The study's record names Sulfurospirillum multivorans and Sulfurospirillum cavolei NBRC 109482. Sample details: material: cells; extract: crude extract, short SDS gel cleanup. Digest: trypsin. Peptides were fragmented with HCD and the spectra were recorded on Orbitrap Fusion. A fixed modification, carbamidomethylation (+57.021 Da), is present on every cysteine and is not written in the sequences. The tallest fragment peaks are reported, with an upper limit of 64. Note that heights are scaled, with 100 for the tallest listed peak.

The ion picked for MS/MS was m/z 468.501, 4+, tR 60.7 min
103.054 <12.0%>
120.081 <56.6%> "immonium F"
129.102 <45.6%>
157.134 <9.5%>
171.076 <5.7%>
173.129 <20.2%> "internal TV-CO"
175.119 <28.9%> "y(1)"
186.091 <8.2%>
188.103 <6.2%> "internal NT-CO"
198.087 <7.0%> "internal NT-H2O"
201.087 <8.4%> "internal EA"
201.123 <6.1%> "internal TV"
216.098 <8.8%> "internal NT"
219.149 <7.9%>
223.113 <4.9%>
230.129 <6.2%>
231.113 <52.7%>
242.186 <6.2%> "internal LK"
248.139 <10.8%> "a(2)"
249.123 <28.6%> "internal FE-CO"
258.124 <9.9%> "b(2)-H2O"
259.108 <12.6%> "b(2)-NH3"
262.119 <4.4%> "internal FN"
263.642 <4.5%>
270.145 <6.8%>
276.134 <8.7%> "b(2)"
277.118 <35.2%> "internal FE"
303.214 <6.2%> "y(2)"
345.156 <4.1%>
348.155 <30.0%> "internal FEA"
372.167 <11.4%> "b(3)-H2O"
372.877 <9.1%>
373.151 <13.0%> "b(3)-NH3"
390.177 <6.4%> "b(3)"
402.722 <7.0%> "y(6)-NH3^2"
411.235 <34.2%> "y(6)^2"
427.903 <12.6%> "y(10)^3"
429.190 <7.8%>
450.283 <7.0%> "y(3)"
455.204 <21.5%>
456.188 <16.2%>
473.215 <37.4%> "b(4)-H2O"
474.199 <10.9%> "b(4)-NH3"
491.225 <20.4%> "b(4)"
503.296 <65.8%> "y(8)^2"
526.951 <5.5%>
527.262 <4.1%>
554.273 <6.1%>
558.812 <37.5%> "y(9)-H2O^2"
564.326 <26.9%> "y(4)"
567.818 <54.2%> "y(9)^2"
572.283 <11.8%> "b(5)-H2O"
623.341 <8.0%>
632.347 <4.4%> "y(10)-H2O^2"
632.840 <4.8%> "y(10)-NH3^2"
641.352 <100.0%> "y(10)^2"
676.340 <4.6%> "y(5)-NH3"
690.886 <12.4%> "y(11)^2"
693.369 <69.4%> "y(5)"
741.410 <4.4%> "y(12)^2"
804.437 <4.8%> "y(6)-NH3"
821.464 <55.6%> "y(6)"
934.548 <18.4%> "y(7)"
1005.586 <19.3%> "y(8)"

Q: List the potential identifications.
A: QFNTVFEALKENFKR
Chance of being right: 0.99
Runners-up: nothing close

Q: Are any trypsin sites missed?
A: After K10 and K14; 2 in total.